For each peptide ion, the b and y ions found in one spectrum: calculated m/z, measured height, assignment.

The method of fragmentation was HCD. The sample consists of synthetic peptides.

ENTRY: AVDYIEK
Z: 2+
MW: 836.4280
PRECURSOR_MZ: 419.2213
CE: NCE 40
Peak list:
147.1128[81%] = y1+
171.1128[50%] = b2+
276.1554[100%] = y2+
286.1397[17%] = b3+
389.2395[44%] = y3+
552.3028[20%] = y4+
667.3297[26%] = y5+
766.3981[2%] = y6+

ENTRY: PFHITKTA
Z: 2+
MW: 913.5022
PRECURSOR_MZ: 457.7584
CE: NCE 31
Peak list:
191.1026[67%] = y2+
245.1284[29%] = b2+
319.1976[23%] = y3+
335.6978[100%] = y6++
362.7107[17%] = b6++
382.1874[96%] = b3+
409.2320[30%] = y7++
413.2345[33%] = b7++
420.2453[43%] = y4+
495.2714[30%] = b4+
533.3293[36%] = y5+
596.3191[20%] = b5+
670.3882[63%] = y6+
817.4567[26%] = y7+

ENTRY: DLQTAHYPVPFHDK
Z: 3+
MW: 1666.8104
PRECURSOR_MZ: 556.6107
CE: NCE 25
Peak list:
147.1128[1%] = y1+
229.1183[26%] = b2+
262.1397[3%] = y2+
322.1635[31%] = y5++
357.1768[7%] = b3+
399.1987[9%] = y3+
415.1956[7%] = b7++
420.2242[4%] = y7++
458.2245[3%] = b4+
463.7220[18%] = b8++
501.7558[3%] = y8++
513.2562[5%] = b9++
546.2671[5%] = y4+
570.2853[9%] = y9++
605.8038[9%] = y10++
643.3198[100%] = y5+
656.3276[52%] = y11++
666.3206[7%] = b6+
720.3569[75%] = y12++
742.3882[3%] = y6+
829.3839[25%] = b7+
839.4410[22%] = y7+
1002.5043[5%] = y8+
1025.5051[10%] = b9+

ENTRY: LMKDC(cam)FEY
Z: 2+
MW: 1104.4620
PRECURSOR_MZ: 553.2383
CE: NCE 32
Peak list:
182.0812[100%] = y1+
245.1318[10%] = b2+
311.1237[4%] = y2+
324.6458[2%] = b5++
373.2268[3%] = b3+
458.1922[2%] = y3+
462.7013[2%] = b7++
488.2537[12%] = b4+
618.2228[3%] = y4+
648.2844[17%] = b5+
795.3528[20%] = b6+
861.3447[54%] = y6+
924.3954[17%] = b7+
992.3852[26%] = y7+

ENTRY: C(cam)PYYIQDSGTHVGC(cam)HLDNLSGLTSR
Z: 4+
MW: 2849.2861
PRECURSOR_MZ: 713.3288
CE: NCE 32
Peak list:
175.1190[23%] = y1+
258.0907[15%] = b2+
262.1510[4%] = y2+
363.1987[14%] = y3+
421.1540[59%] = b3+
476.2827[7%] = y4+
533.3042[41%] = y5+
555.9424[4%] = y15+++
584.2173[22%] = b4+
592.5803[4%] = b15+++
606.8202[12%] = y11++
620.3362[100%] = y6+
637.6428[14%] = y18+++
661.7772[7%] = b11++
668.6173[8%] = b17+++
675.9850[4%] = y19+++
686.8355[5%] = y12++
697.3014[19%] = b5+
706.6317[10%] = b18+++
711.3113[10%] = b12++
715.3463[15%] = y13++
718.6713[7%] = y20+++
733.4203[16%] = y7+
756.3660[18%] = y21+++
764.8805[16%] = y14++
792.3442[4%] = b21+++
810.7204[8%] = y22+++
833.4099[19%] = y15++
847.4632[38%] = y8+
865.0748[5%] = y23+++
883.9338[5%] = y16++
888.3669[3%] = b15++
912.4445[10%] = y17++
940.3869[7%] = b7+
955.9605[16%] = y18++
962.4902[47%] = y9+
1013.4740[21%] = y19++
1075.5742[14%] = y10+
1077.5033[12%] = y20++
1134.0453[5%] = y21++
1215.5769[3%] = y22++
1429.6852[7%] = y13+
1528.7537[3%] = y14+

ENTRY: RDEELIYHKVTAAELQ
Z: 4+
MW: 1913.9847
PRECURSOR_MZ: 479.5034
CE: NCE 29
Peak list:
147.0764[87%] = y1+
260.1605[7%] = y2+
401.1779[6%] = b3+
485.9245[7%] = b12+++
509.6036[13%] = b13+++
528.7591[4%] = b8++
530.2205[22%] = b4+
552.6178[52%] = b14+++
590.3124[18%] = b15+++
592.8066[15%] = b9++
642.3408[15%] = b10++
643.3046[35%] = b5+
692.8646[11%] = b11++
728.3832[22%] = b12++
756.3887[29%] = b6+
763.9017[38%] = b13++
828.4230[100%] = b14++
919.4520[13%] = b7+
1056.5109[13%] = b8+

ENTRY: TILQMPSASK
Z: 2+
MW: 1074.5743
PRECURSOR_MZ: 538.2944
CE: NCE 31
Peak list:
147.1128[2%] = y1+
215.1390[74%] = b2+
234.1448[6%] = y2+
245.1370[1%] = y5++
305.1819[5%] = y3+
328.2231[8%] = b3+
374.6866[2%] = y7++
392.2140[4%] = y4+
431.2286[7%] = y8++
456.2816[3%] = b4+
489.2667[81%] = y5+
587.3221[1%] = b5+
620.3073[67%] = y6+
748.3658[33%] = y7+
861.4499[100%] = y8+
974.5339[1%] = y9+

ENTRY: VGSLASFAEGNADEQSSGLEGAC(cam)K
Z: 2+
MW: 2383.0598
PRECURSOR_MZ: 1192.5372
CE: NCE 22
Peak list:
307.1435[22%] = y2+
428.2504[11%] = b5+
435.2020[52%] = y4+
564.2446[37%] = y5+
662.3508[24%] = b7+
733.3879[24%] = b8+
734.3502[33%] = y7+
821.3822[33%] = y8+
862.4305[41%] = b9+
908.4142[43%] = y9+
919.4520[11%] = b10+
978.9156[22%] = y19++
1014.4342[24%] = y20++
1033.4949[11%] = b11+
1036.4728[33%] = y10+
1070.9762[9%] = y21++
1104.5320[26%] = b12+
1114.4922[20%] = y22++
1165.5154[37%] = y11+
1219.5590[11%] = b13+
1280.5424[46%] = y12+
1348.6016[24%] = b14+
1351.5795[35%] = y13+
1465.6223[24%] = y14+
1476.6602[22%] = b15+
1522.6438[100%] = y15+
1563.6921[11%] = b16+
1650.7242[20%] = b17+
1651.6864[52%] = y16+
1722.7235[59%] = y17+
1820.8297[11%] = b19+
1869.7920[24%] = y18+
1949.8723[11%] = b20+
1956.8240[26%] = y19+

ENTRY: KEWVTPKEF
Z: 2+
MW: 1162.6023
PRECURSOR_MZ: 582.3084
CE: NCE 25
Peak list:
499.7689[100%] = b8++
520.2766[56%] = y4+
543.2925[22%] = b4+
621.3243[33%] = y5+
644.3402[44%] = b5+
720.3926[11%] = y6+
869.4880[33%] = b7+
906.4720[44%] = y7+
1035.5145[33%] = y8+